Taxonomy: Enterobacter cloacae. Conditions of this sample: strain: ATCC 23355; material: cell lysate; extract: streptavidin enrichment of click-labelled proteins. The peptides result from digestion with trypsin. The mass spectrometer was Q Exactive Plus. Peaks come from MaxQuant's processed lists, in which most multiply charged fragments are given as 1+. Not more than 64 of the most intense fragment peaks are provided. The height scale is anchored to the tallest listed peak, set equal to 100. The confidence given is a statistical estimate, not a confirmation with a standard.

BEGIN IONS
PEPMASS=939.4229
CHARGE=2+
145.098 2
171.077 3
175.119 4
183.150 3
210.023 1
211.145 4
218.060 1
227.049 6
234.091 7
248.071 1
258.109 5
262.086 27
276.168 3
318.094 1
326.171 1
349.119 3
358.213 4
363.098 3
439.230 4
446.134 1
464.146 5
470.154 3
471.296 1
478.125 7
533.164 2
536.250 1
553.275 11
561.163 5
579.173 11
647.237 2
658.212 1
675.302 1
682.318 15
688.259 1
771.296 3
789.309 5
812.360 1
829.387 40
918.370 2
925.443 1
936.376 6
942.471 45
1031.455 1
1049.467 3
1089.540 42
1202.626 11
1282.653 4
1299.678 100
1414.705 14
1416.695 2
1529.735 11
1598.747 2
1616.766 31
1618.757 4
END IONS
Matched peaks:
175.119 → y1
183.150 → internal PL-CO
211.145 → internal PL
234.091 → a2
248.071 → internal C[+57.0215]S
262.086 → b2
276.168 → y2
318.094 → internal SDD
326.171 → internal DPL
349.119 → b3
358.213 → internal PLF
363.098 → internal C[+57.0215]SD
439.230 → y3
446.134 → b4-H2O
464.146 → b4
471.296 → internal PLFL
478.125 → internal C[+57.0215]SDD
536.250 → y4-NH3
553.275 → y4
561.163 → b5-H2O
579.173 → b5
658.212 → b6-H2O
682.318 → y5
771.296 → b7-H2O
789.309 → b7
812.360 → y6-NH3
829.387 → y6
918.370 → b8-H2O
925.443 → y7-NH3
936.376 → b8
942.471 → y7
1031.455 → b9-H2O
1049.467 → b9
1089.540 → y8
1202.626 → y9
1282.653 → y10-NH3
1299.678 → y10
1414.705 → y11
1529.735 → y12
1598.747 → y13-H2O
1616.766 → y13
Top hit: TC[+57.0215]SDDPLFLFENYTR - 99%
Molecular formula: C83H120N20O28S; Precursor mass error: +0.6 ppm; Cleavages seen: 13 of 14; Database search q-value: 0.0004; Neutral mass: 1876.831 Da; Residues whose order the peaks leave open: T1-C2